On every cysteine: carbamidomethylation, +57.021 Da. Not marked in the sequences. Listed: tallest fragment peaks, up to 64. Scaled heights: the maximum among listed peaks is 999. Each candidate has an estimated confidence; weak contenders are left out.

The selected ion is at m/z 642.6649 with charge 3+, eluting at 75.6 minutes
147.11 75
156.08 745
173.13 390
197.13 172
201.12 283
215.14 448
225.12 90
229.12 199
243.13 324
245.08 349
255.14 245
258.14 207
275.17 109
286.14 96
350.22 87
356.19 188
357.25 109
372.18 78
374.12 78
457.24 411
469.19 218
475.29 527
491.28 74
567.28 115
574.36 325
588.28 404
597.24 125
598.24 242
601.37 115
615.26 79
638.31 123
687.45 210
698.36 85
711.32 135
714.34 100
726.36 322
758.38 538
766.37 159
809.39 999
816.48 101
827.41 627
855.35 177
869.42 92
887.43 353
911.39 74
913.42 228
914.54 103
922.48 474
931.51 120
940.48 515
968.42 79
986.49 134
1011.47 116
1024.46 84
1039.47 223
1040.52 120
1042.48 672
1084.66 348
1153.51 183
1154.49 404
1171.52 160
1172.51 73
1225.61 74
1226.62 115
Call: VIHDNFTIVEGLMTTVH (prob. 0.99)
PTMs: none
Chemical formula: C86H136N22O26S
Share of listed intensity explained: 52%
Source protein: Glyceraldehyde-3-phosphate dehydrogenase (GPD, Q8WZN0)
Measured neutral mass: 1924.973 Da
Termini: one end was not made by the enzyme
Assigned peaks:
ion	m/z
y1	156.08
y2	255.14
y3	356.19
y4	457.24
y5	588.28
y7	758.38
y8	887.43
y9	986.49
b3	350.22
b6	726.36
b7	827.41
b8	940.48
b11	1225.61
y8-18	869.42
b7-18	809.39
b8-18	922.48
a6	698.36
TV-28 internal	173.13
TI-18 internal	197.13
TV internal	201.12
TI internal	215.14
VE internal	229.12
VEG internal	286.14

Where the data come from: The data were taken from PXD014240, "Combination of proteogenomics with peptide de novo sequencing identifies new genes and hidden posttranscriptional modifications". The sample originates from Sordaria macrospora. Recorded for this sample: strain: R19027 (wild type); genotype: wild type; genome: PRJNA391581; material: mycelium; time: 7 days; medium: BMM liquid medium; method: trypsin digestion, pH 8. Proteins were cut into peptides with trypsin.